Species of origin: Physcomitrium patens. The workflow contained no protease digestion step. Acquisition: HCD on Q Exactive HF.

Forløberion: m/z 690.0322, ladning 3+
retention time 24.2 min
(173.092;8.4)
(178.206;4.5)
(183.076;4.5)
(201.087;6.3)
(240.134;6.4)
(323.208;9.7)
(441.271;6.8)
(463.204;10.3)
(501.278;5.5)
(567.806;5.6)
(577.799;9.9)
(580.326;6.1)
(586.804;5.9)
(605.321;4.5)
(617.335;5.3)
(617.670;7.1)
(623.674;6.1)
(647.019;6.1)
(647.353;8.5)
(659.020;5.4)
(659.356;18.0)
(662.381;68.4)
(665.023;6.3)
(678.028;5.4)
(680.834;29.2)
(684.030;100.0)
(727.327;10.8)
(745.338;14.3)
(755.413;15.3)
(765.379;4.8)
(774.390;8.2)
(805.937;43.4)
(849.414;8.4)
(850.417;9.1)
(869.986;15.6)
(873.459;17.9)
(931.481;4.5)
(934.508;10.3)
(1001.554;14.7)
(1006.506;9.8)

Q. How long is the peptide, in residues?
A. Its length is 19 residues.

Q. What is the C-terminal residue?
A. Glycine, i.e. G.

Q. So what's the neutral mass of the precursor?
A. 2067.075 Da, from (m/z − 1.00728) × 3.

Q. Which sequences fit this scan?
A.
1. EAEKTGEPPKKVDRWAGLG (very strong, 99%)

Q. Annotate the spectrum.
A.
- a2, 173.092
- b2-H2O, 183.076
- b2, 201.087
- int. PPK, 323.208
- y9²⁺, 501.278
- y16³⁺, 580.326
- y18³⁺, 647.019
- y18³⁺ 13C, 647.353
- y12²⁺, 662.381
- p-H2O³⁺, 684.030
- b7-H2O, 727.327
- b7, 745.338
- y14²⁺, 755.413
- y7, 774.390
- y15²⁺, 805.937
- y16²⁺, 869.986
- y8, 873.459
- b17-H2O²⁺, 931.481
- y17²⁺, 934.508
- y9, 1001.554